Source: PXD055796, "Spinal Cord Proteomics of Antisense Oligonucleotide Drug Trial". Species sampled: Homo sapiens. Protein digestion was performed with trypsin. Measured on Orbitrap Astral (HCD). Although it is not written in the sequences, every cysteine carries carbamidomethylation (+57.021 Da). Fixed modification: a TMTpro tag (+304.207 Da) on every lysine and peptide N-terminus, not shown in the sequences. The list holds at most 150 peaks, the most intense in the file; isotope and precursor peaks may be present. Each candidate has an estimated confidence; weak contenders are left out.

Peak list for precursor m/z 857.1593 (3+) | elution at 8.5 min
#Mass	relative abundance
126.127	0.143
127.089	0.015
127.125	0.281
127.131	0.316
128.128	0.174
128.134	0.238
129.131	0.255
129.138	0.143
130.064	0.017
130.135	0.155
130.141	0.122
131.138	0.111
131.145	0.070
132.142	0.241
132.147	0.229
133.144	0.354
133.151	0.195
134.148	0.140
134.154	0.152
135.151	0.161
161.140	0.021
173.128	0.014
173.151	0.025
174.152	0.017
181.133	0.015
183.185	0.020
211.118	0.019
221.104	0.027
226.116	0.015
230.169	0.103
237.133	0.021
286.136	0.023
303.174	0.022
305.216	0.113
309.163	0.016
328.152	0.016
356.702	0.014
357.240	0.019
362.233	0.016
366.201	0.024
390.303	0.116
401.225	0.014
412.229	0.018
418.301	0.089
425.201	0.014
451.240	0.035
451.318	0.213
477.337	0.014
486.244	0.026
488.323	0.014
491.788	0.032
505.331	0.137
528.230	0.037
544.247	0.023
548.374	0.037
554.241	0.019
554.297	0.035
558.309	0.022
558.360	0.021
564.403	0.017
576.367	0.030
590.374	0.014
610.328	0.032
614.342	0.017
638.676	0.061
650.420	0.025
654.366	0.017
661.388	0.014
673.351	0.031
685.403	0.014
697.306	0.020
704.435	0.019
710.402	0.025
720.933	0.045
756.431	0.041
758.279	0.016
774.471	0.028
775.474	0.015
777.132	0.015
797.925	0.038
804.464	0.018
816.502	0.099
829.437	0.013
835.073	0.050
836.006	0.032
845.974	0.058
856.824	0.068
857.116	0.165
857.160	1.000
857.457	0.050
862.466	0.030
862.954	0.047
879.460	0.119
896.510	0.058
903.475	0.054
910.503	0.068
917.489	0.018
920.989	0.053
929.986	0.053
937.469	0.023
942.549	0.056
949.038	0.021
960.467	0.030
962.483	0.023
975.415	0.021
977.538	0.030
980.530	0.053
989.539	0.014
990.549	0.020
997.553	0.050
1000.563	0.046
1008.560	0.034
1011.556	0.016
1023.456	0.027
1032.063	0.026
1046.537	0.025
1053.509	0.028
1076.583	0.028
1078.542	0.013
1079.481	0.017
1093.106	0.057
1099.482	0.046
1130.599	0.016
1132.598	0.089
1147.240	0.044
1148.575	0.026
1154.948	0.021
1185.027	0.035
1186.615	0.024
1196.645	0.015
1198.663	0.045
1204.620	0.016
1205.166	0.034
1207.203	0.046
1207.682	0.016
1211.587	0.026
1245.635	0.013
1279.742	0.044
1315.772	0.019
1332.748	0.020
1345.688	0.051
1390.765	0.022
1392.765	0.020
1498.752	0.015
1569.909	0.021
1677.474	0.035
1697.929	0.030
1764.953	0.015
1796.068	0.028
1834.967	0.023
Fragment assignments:
451.318 → y1 +K
564.403 → y2 +I
1008.560 → y5 +EEW
720.933 → y6(2+) +K
1569.909 → y7 +E
949.038 → y10(2+) +TPE
997.553 → y11(2+) +P
1076.583 → y13(2+) +SA
418.301 → b1 +I
505.331 → b2 +S
576.367 → b3 +A
774.471 → b5 +PT
1000.563 → b7 +PE
845.974 → b10(2+) +EKE
910.503 → b11(2+) +E
990.549 → y5-H2O
558.360 → b3-H2O
390.303 → a1
477.337 → a2
548.374 → a3
857.160 → prec(3+)
328.152 → int TPE
425.201 → int PTPE
554.241 → int PTPEE
917.489 → int PEEKE
1046.537 → int PEEKEE
305.216 → intact tag
126.127 → reporter ion
127.125 → reporter ion
127.131 → reporter ion
128.128 → reporter ion
128.134 → reporter ion
129.131 → reporter ion
129.138 → reporter ion
130.135 → reporter ion
130.141 → reporter ion
131.138 → reporter ion
131.145 → reporter ion
132.142 → reporter ion
132.147 → reporter ion
133.144 → reporter ion
133.151 → reporter ion
134.148 → reporter ion
134.154 → reporter ion
135.151 → reporter ion
775.474 → b5 isotope
Assignment: ISAPTPEEKEEWIK
Confidence: near certain, 99%
Also possible: none
Modifications: only the fixed ones
Formula: C99[13C]21H192N20[15N]6O34
Precursor error: -2.3 ppm
Explained intensity: 64%
Bonds covered: 12 of 13
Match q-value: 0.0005
Source protein: Cytohesin-1 (CYTH1, Q15438)
Position in protein: 357-370
Taxon: Homo sapiens